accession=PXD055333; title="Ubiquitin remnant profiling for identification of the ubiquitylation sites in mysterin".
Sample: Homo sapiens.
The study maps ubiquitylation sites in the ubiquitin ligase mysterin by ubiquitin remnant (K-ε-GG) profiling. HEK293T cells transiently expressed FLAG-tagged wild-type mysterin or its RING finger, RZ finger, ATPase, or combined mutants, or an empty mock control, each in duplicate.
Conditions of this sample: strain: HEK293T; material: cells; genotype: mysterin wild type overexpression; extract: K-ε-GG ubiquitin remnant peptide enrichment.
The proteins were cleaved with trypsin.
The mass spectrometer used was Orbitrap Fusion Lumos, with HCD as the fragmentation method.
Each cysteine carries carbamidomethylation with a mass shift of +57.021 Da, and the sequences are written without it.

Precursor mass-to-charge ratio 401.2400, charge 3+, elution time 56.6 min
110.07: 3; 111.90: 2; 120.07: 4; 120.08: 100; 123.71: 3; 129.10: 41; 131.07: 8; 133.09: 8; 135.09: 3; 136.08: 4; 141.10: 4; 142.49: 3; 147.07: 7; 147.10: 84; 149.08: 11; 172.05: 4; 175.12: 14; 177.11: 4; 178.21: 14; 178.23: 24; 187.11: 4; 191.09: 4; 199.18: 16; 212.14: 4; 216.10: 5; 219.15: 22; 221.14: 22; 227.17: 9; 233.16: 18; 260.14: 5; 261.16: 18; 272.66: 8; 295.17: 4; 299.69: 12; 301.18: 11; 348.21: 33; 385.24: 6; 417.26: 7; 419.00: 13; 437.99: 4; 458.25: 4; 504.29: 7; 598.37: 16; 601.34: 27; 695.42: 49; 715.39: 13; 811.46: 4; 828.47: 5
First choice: FLILNPSK[GG]R
ID confidence: secure, 99%
Formula: C55H92N16O14 | Theoretical neutral mass: 1200.6979 Da | Precursor mass error: +0.2 ppm | Explained intensity: 32% | Bonds covered: 7 of 8 | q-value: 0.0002 | Organism: Homo sapiens
Fragment annotation: y1 (175.12); y2 (417.26); y3 (504.29); y4 (601.34); y4++ (301.18); y5 (715.39); y6 (828.47); b2 (261.16); a2 (233.16); immonium F (120.08)